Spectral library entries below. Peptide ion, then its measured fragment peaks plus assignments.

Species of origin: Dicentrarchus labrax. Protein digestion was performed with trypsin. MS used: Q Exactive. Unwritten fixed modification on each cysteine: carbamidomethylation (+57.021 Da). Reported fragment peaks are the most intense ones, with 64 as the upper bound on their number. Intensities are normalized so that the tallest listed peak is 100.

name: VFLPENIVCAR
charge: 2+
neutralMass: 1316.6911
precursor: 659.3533
mzs: [92.482, 101.071, 102.055, 104.053, 110.072, 120.081, 129.102, 130.086, 136.075, 141.066, 141.102, 147.113, 155.081, 157.133, 159.091, 169.060, 175.119, 183.149, 185.164, 186.087, 187.071, 189.087, 199.107, 201.102, 201.123, 204.134, 207.113, 209.103, 217.082, 219.149, 219.159, 223.155, 227.102, 233.164, 247.144, 261.156, 310.176, 322.187, 341.145, 376.181, 406.186, 447.219, 450.246, 454.228, 471.229, 479.741, 505.255, 519.268, 521.283, 526.277, 536.282, 562.247, 618.336, 634.363, 661.313, 732.380, 745.359, 754.367, 780.439, 782.447, 808.382, 861.420, 958.476, 1071.560]
intensities: [8, 12, 19, 8, 41, 100, 30, 6, 24, 7, 7, 16, 8, 11, 6, 6, 19, 10, 6, 19, 7, 8, 10, 7, 6, 9, 7, 7, 14, 82, 7, 6, 19, 12, 87, 21, 7, 6, 14, 8, 10, 11, 6, 7, 6, 33, 31, 7, 10, 6, 7, 29, 13, 6, 12, 35, 15, 10, 8, 6, 10, 21, 97, 13]
annotation: [null, null, "imm. E", null, null, "imm. F", null, null, null, null, null, null, null, null, null, null, "y1", null, null, null, null, null, "int(PE-CO)", null, null, null, null, null, null, "a2", null, null, "int(PE)", null, "b2", null, null, null, "int(PEN)", null, "y3", null, null, "int(LPEN)", "y8-NH3^2", "y8^2", "y4", null, null, null, "y9^2", null, "y5", null, null, "y6", null, null, null, null, null, "y7", "y8", "y9"]
Reliability: almost certain, 99%

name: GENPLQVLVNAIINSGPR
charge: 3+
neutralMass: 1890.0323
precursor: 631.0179
mzs: [132.419, 134.920, 136.076, 141.066, 144.564, 158.093, 159.076, 164.782, 186.088, 187.071, 200.139, 214.119, 215.140, 224.145, 225.752, 226.117, 242.150, 253.896, 255.145, 284.905, 299.171, 305.184, 329.193, 339.203, 348.206, 410.306, 416.224, 428.315, 438.271, 446.326, 450.513, 530.269, 551.355, 577.368, 585.489, 595.377, 613.388, 643.353, 650.333, 721.349, 735.097, 756.435, 827.472, 851.464, 852.463, 856.918, 941.516, 1135.623, 1253.752, 1807.614]
intensities: [6, 6, 8, 16, 9, 8, 18, 6, 7, 19, 10, 11, 6, 7, 7, 7, 7, 7, 8, 6, 7, 6, 11, 26, 7, 7, 13, 16, 13, 12, 8, 50, 8, 12, 7, 25, 43, 100, 8, 8, 9, 45, 17, 7, 12, 10, 46, 8, 10, 9]
annotation: [null, null, null, null, null, "y1-NH3", "a2", null, "int(NA)", "b2", null, "int(VN)", null, null, null, null, "int(LQ)", null, "y2-NH3", null, "int(NAI)", null, "y3", "int(PLQ)", null, null, "y4", null, "int(PLQV)", null, null, "y5", "int(PLQVL)", null, null, null, null, "y6", null, "b7-NH3", null, "y7", "y8", "b8", null, null, "y9", "b11", null, null]
Reliability: almost certain, 99%